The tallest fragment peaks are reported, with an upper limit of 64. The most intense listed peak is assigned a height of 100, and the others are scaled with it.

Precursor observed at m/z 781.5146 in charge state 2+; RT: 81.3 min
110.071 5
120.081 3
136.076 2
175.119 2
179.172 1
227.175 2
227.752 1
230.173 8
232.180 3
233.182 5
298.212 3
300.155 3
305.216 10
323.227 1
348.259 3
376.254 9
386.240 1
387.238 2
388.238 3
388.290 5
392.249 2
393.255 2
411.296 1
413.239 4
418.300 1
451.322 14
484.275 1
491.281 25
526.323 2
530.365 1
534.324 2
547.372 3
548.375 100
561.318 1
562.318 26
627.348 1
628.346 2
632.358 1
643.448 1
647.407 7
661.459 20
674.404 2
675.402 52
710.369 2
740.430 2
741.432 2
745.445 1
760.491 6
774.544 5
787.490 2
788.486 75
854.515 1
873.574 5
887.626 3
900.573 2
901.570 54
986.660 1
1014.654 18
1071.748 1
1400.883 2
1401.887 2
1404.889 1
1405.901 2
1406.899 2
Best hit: [+304.2071]-ADALLIIPK[+304.2071]
Assignment confidence: 99%
Mods: a TMTpro tag on the N-terminus and a TMTpro tag on K9
Molecular formula: C61[13C]14H130N12[15N]4O18
Mass error: +3.0 ppm
Share of listed intensity explained: 85%
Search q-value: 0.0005
Peptide ends: one end was not made by the enzyme
Annotated peaks: internal LL 227.175, internal ALL 298.212, internal DAL 300.155, tag ion 305.216, a1 348.259, b1 376.254, internal ALLI 411.296, internal DALL 413.239, y1 451.322, b2 491.281, y2-H2O 530.365, a3 534.324, y2 548.375, b3 562.318, y3-H2O 643.448, a4 647.407, y3 661.459, b4 675.402, a5 760.491, y4 774.544, b5 788.486, a6 873.574, y5 887.626, b6 901.570, a7 986.660, b7 1014.654, y7 1071.748

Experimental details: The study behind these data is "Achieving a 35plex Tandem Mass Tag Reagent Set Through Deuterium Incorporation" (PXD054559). The sample analysed here came from Homo sapiens. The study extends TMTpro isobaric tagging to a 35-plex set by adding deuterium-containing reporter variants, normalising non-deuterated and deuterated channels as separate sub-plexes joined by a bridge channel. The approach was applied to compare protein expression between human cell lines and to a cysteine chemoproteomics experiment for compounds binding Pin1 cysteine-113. Conditions of this sample: material: cells. Digestion protease: trypsin. The method of fragmentation was HCD.